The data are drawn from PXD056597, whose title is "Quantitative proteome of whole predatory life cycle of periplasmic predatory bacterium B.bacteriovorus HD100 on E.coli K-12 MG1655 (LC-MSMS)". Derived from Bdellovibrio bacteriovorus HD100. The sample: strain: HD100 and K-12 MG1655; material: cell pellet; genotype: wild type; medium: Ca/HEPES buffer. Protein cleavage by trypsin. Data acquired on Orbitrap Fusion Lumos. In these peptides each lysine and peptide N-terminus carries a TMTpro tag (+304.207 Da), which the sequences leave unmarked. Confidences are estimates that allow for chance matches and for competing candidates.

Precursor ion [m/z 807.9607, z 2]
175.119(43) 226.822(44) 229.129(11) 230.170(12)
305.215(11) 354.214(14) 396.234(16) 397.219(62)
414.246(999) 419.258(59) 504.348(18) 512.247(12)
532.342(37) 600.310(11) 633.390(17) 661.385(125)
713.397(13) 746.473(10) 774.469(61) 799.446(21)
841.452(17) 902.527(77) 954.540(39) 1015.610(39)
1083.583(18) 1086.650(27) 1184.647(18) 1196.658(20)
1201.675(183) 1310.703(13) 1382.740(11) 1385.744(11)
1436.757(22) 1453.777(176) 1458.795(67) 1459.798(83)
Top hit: NLELQLADPAAR, confident
Mods: only the fixed ones; Monoisotopic mass: 1613.9062 Da; Error: +0.4 ppm; Cleavages seen: 9 of 11; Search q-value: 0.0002; Protein: Cys/Met metabolism lyase (PLP-dependent) (Bd1386, Q6MN74); Species: Bdellovibrio bacteriovorus; Observed mass: 1613.907 Da
Fragment ions: y4 = 414.246, b8 = 1201.675, b3 = 661.385, b5 = 902.527, y4-NH3 = 397.219, b4 = 774.469, b1 = 419.258, y1 = 175.119, y9 = 954.540, b6 = 1015.610, b2 = 532.342, b7 = 1086.650, parent-NH3(2+) = 799.446, y11 = 1196.658, b8-NH3 = 1184.647, y10 = 1083.583, a2 = 504.348, a3 = 633.390, y8 = 841.452, y4-H2O = 396.234, y7 = 713.397, y5-NH3 = 512.247, whole tag = 305.215, y6 = 600.310, y2-NH3 = 229.129, a4 = 746.473